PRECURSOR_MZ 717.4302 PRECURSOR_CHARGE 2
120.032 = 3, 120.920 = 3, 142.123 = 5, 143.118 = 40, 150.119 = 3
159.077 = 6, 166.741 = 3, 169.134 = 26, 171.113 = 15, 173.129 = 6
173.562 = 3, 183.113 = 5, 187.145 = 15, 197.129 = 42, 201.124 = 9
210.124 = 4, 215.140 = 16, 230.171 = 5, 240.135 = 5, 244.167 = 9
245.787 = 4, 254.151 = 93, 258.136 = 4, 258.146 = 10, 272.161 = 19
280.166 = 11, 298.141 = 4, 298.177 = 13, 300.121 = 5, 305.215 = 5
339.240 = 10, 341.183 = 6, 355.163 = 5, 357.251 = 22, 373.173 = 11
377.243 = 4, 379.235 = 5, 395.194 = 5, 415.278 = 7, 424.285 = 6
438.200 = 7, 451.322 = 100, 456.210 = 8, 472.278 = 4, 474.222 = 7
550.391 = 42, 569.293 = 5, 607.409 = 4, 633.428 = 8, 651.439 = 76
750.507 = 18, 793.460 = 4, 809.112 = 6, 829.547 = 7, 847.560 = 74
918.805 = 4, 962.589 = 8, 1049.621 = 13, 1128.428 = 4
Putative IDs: {"LTGISDPVTVK[+304.2071]": 0.99}
Modified residues: a TMTpro tag on K11
Elemental formula: C58[13C]7H113N13[15N]2O20
Precursor error: -0.2 ppm
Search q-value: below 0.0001
Protein: Noelin (Olfm1, O88998)
Protein positions: 230-240
Measured neutral mass: 1432.846 Da
Residues the ladder does not order: L1-T2
Fragment assignments:
internal-GI-CO: 143.118
internal-TG: 159.077
internal-GI: 171.113
internal-IS-CO: 173.129
internal-IS-H2O: 183.113
a2: 187.145
b2-H2O: 197.129
internal-IS: 201.124
b2: 215.140
internal-GIS-H2O: 240.135
a3: 244.167
b3-H2O: 254.151
internal-GIS: 258.146
b3: 272.161
internal-PVT-H2O: 280.166
internal-PVT: 298.177
internal-SDP: 300.121
tag ion: 305.215
internal-GISD: 373.173
y5-H2O++: 415.278
y5++: 424.285
y1: 451.322
b5: 472.278
y2: 550.391
b6-H2O: 569.293
y3-H2O: 633.428
y3: 651.439
y4: 750.507
y5-H2O: 829.547
y5: 847.560
y6: 962.589
y7: 1049.621

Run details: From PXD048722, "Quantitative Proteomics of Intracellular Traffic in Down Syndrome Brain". Taxon: Mus musculus. Experimental condition: strain: Ts65Dn x B6C3F1 offspring; material: cerebral cortex synaptic fraction; extract: Triton-insoluble synaptic fraction. The peptides result from digestion with trypsin. The instrument used was Orbitrap Fusion.